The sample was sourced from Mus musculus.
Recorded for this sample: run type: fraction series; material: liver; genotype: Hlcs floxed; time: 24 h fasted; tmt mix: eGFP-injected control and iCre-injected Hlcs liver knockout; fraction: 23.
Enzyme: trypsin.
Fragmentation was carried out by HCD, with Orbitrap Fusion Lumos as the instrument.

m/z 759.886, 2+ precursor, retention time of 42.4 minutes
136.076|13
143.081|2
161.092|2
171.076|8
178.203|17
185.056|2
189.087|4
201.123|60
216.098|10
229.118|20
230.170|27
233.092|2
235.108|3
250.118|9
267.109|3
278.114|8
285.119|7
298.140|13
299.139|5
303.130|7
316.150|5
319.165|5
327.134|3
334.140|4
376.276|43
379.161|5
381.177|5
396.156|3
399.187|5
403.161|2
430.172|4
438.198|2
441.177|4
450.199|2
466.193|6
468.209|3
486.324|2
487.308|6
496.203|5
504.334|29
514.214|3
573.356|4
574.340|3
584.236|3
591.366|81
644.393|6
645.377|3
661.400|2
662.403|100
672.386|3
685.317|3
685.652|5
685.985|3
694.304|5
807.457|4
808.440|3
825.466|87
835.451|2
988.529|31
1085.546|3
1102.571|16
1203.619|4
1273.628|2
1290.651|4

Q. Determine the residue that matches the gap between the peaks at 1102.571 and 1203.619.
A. The step is 101.048; threonine (T) has residue mass 101.048 and matches it.

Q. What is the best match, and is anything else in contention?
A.
  DISTNYYASQK[TMT6plex] 99%

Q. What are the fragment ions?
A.
136.076	Imm-Y
161.092	int. ST-CO
171.076	int. ST-H2O
189.087	int. ST
201.123	a2
216.098	int. TN
229.118	b2
230.170	whole tag
235.108	int. YA
250.118	int. NY-CO
278.114	int. NY
285.119	int. STN-H2O
298.140	b3-H2O
299.139	int. YY-CO
303.130	int. STN
316.150	b3
327.134	int. YY
376.276	y1
379.161	int. TNY
399.187	b4-H2O
441.177	int. NYY
450.199	int. YASQ
466.193	int. STNY
486.324	y2-H2O
487.308	y2-NH3
504.334	y2
514.214	b5-NH3
573.356	y3-H2O
574.340	y3-NH3
591.366	y3
644.393	y4-H2O
645.377	y4-NH3
662.403	y4
694.304	b6
807.457	y5-H2O
808.440	y5-NH3
825.466	y5
988.529	y6
1085.546	y7-NH3
1102.571	y7
1203.619	y8
1273.628	y9-NH3
1290.651	y9

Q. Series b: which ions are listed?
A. b2, b3 and b6.

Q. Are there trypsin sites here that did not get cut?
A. No missed cleavages.